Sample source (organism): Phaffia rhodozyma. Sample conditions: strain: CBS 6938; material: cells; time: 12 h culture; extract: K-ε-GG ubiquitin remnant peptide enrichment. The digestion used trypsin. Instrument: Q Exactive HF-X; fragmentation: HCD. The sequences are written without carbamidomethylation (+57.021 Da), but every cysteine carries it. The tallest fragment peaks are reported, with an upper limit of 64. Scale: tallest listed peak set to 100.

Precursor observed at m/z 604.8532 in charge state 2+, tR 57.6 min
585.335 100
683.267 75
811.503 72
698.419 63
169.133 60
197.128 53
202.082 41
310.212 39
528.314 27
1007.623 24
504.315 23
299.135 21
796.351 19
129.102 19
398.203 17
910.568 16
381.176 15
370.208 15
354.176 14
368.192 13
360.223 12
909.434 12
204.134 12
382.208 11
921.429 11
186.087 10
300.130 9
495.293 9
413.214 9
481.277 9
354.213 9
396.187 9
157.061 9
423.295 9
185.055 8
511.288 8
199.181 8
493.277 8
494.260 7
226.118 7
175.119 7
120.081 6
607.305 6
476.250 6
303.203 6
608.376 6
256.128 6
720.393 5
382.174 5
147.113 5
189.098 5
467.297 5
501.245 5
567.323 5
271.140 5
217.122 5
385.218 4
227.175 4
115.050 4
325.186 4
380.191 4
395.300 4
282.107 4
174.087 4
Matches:
1. SNPVLLGPAGVGK: confident
PTMs: none; Formula: C54H93N15O16; Monoisotopic mass: 1207.6925 Da; Precursor error: -0.5 ppm; Matched intensity: 71%; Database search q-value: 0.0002; Protein match: p-loop containing nucleoside triphosphate hydrolase protein (A0A0F7SNF7)
Marked peaks: 129.10 [y1-H2O] | 147.11 [y1] | 169.13 [internal-PV-CO] | 174.09 [a2] | 185.06 [b2-NH3] | 197.13 [internal-PV] | 199.18 [internal-LL-CO] | 202.08 [b2] | 204.13 [y2] | 226.12 [internal-GPA] | 227.18 [internal-LL] | 271.14 [a3] | 282.11 [b3-NH3] | 299.14 [b3] | 303.20 [y3] | 310.21 [internal-PVL] | 325.19 [internal-PAGV] | 360.22 [y4] | 370.21 [a4] | 380.19 [b4-H2O] | 381.18 [b4-NH3] | 382.21 [internal-PAGVG] | 398.20 [b4] | 423.30 [internal-PVLL] | 493.28 [b5-H2O] | 494.26 [b5-NH3] | 504.32 [y11++] | 511.29 [b5] | 528.31 [y6] | 585.34 [y7] | 698.42 [y8] | 811.50 [y9] | 910.57 [y10] | 1007.62 [y11]